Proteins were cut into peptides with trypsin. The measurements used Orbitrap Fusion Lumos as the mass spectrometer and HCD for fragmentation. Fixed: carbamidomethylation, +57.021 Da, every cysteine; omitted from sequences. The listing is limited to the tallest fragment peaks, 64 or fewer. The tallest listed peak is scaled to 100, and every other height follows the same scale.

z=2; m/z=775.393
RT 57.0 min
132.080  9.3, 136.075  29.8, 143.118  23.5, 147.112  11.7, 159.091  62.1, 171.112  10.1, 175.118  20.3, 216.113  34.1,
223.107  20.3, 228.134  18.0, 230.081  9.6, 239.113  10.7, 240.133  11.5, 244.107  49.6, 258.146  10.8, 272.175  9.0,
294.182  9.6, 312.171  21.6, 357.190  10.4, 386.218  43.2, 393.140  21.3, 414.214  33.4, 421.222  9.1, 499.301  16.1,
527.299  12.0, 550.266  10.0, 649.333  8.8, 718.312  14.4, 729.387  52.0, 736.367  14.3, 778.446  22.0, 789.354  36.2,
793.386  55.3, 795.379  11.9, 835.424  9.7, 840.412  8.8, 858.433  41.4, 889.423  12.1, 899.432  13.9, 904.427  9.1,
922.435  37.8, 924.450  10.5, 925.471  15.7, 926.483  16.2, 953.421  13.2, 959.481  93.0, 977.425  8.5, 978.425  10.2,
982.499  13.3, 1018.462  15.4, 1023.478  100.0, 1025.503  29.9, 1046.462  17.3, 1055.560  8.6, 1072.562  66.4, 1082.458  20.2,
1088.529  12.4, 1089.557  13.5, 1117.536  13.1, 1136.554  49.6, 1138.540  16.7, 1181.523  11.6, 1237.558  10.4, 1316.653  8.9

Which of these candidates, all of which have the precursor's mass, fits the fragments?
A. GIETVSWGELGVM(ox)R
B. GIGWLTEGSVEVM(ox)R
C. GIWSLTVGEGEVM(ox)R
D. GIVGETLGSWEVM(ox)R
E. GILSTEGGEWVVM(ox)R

GIGWLTEGSVEVM(ox)R, labeled B. Compare the matched b and y ions: 3 for A, 13 for B, 5 for C, 4 for D and 4 for E.

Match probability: 0.90
Annotated peaks:
mz,ion
143.12,a2
159.09,imm W
171.11,b2
175.12,y1
228.13,b3
357.19,internal IGW
386.22,a4
414.21,b4
421.22,y3
499.30,a5
527.30,b5
550.27,y4
649.33,y5
729.39,y7-CH4SO
736.37,y6
793.39,y7
858.43,y8-CH4SO
904.43,y8-H2O
922.44,y8
959.48,y9-CH4SO
982.50,b10-H2O
1023.48,y9
1072.56,y10-CH4SO
1136.55,y10